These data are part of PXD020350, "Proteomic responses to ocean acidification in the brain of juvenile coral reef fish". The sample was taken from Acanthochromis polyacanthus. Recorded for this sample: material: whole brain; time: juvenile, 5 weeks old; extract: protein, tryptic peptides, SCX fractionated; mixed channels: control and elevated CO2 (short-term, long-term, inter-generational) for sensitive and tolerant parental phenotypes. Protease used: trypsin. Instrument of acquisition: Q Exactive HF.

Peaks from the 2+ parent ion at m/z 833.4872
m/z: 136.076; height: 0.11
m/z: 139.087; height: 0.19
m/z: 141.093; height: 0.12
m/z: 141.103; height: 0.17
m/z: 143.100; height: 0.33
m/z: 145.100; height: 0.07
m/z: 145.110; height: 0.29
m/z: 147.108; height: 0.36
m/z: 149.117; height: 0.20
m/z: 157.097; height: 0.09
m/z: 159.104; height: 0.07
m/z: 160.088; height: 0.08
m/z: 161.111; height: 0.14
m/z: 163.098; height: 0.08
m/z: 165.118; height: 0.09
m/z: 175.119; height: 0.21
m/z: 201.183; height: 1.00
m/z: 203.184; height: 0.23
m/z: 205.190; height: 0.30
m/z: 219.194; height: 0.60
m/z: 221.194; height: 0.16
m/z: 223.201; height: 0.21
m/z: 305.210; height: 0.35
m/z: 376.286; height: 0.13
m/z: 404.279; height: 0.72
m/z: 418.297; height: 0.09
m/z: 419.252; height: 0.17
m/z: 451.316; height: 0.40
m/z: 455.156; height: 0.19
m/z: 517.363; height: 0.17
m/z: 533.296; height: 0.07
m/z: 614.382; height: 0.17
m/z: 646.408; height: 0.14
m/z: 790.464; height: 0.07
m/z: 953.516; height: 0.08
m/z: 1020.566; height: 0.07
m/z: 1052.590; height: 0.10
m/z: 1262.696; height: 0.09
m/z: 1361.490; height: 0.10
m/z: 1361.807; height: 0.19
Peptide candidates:
1. [+304.2054]-VIEGSYVYK[+304.2054]: 0.99
Monoisotopic mass: 1664.9599 Da
Precursor mass error: -0.0 ppm
Share of listed intensity explained: 31%
Matched peaks: 451.32 is y1, 614.38 is y2, 1020.57 is y6, 1262.70 is y8, 404.28 is b1, 517.36 is b2, 646.41 is b3, 790.46 is b5, 953.52 is b6, 1052.59 is b7, 376.29 is a1, 136.08 is Imm-Y, 305.21 is whole tag